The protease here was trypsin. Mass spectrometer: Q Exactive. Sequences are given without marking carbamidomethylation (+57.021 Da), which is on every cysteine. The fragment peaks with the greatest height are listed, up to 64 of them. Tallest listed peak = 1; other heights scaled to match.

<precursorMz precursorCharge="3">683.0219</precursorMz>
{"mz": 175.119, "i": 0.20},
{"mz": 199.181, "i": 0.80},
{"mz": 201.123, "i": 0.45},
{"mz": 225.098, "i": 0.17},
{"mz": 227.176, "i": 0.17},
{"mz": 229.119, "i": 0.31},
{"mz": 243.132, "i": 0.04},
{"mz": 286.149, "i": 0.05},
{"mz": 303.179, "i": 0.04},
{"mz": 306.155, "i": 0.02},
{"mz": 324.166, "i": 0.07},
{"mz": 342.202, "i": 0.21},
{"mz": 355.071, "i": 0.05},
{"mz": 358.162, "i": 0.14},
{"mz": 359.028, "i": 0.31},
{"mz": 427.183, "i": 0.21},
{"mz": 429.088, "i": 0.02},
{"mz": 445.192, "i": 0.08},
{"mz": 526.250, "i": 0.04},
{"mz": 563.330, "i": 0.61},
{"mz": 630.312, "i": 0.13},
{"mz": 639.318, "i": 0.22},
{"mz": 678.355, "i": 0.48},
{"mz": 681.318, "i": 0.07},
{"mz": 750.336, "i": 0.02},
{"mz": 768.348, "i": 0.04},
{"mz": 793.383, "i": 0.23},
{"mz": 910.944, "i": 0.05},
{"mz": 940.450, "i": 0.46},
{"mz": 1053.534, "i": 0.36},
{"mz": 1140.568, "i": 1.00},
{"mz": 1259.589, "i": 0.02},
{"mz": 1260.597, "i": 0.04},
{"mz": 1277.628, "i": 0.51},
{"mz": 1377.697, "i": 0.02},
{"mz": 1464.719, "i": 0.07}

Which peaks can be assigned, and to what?
ion	m/z
y1+	175.119
a2+	199.181
int(SL)	201.123
int(HS)	225.098
b2+	227.176
int(LD)	229.119
int(LE)	243.132
y2-NH3+	286.149
y2+	303.179
int(SVH-H2O)	306.155
int(SVH)	324.166
b3+	342.202
int(DLE)	358.162
int(DLES)	445.192
y4+	563.330
y10-H2O++	630.312
y10++	639.318
y5+	678.355
y6+	793.383
y15++	910.944
y7+	940.450
y8+	1053.534
y9+	1140.568
y10-NH3+	1260.597
y10+	1277.628

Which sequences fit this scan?
LLDLESVHSLFDDFIQR (confidence 99%)

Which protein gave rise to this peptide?
Plant intracellular Ras-group-related LRR protein 4 (PIRL4, Q9SVW8), residues 96 to 112 (other genes whose proteins hold it: 1).